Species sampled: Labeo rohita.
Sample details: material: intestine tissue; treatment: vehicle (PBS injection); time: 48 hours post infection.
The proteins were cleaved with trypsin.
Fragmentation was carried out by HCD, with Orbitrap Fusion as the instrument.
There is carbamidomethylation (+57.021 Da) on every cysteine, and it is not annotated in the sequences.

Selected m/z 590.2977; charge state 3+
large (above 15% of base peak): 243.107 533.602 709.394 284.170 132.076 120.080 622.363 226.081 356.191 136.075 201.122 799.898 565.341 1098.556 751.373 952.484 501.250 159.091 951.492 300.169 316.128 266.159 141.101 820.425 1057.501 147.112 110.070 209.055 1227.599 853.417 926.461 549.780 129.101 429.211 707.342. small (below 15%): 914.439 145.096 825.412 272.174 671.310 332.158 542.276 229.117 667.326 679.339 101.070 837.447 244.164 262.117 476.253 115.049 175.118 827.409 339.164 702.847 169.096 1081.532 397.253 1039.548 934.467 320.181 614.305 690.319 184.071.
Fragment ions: 147.112 (y1); 284.170 (y2); 397.253 (y3); 565.341 (y5); 622.363 (y6); 709.394 (y7); 837.447 (y8); 951.492 (y9); 476.253 (y9^2); 1098.556 (y10); 549.780 (y10^2); 1227.599 (y11); 614.305 (y11^2); 707.342 (y12^2); 243.107 (b2); 356.191 (b3); 671.310 (b5); 129.101 (y1-18); 266.159 (y2-18); 820.425 (y8-17); 934.467 (y9-17); 1081.532 (y10-17); 226.081 (b2-17); 339.164 (b3-17); 141.101 (internal PA-28); 169.096 (internal PA); 262.117 (internal FN); 272.174 (internal LW-28); 300.169 (internal LW); 316.128 (internal WE); 429.211 (internal LWE); 101.070 (Imm-Q); 110.070 (Imm-H); 120.080 (Imm-F); 159.091 (Imm-W)
Assignment: NQLWEFNQSGPAIHK (confidence 0.99)
PTMs: none
Chemical formula: C80H117N23O23
Theoretical neutral mass: 1767.8693 Da
Intensity explained: 61%
Bonds covered: 12 of 14
Measured neutral mass: 1767.871 Da
Residues whose order the peaks leave open: N1-Q2, P11-A12